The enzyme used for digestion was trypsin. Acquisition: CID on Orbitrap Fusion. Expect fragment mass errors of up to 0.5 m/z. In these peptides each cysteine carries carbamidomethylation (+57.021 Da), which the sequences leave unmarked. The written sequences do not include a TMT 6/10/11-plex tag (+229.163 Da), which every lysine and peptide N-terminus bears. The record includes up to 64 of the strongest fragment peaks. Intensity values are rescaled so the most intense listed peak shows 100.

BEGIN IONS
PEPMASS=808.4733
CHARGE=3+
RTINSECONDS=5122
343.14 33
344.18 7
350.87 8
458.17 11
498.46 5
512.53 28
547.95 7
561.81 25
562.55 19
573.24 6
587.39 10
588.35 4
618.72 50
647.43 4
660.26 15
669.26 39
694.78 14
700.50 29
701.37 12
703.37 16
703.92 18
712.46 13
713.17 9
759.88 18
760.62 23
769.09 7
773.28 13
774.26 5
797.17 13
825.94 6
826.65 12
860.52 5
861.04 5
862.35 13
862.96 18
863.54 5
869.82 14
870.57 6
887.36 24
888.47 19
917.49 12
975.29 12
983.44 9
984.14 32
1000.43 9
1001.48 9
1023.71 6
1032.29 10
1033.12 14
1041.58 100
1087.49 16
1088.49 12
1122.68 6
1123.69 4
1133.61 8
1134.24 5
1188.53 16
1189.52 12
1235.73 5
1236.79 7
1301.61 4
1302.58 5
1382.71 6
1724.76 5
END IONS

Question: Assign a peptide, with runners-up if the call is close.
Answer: {"KIPPEVLTSLNSIDDPAR": "99%"}

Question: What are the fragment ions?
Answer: 343.14 y3, 350.87 b2^2, 458.17 y4, 512.53 b5^2, 561.81 b6^2, 573.24 y5, 587.39 b1, 588.35 b1 13C, 618.72 b7^2, 669.26 y6-NH3 or b8^2, 700.50 b2, 701.37 b2 13C, 703.37 b9-H2O^2, 712.46 b9^2, 759.88 b10-H2O^2, 769.09 b10^2, 773.28 y7, 774.26 y7 13C, 825.94 b11^2, 860.52 b12-H2O^2, 862.35 y16^2, 869.82 b12^2, 887.36 y8, 917.49 b13-NH3^2 or b13-H2O^2, 983.44 b14^2 or y9-NH3, 1000.43 y9, 1023.71 b5, 1032.29 b15-H2O^2, 1041.58 b15^2, 1087.49 y10, 1088.49 y10 13C, 1122.68 b6, 1123.69 b6 13C, 1188.53 y11, 1189.52 y11 13C, 1235.73 b7, 1301.61 y12, 1382.71 y13-H2O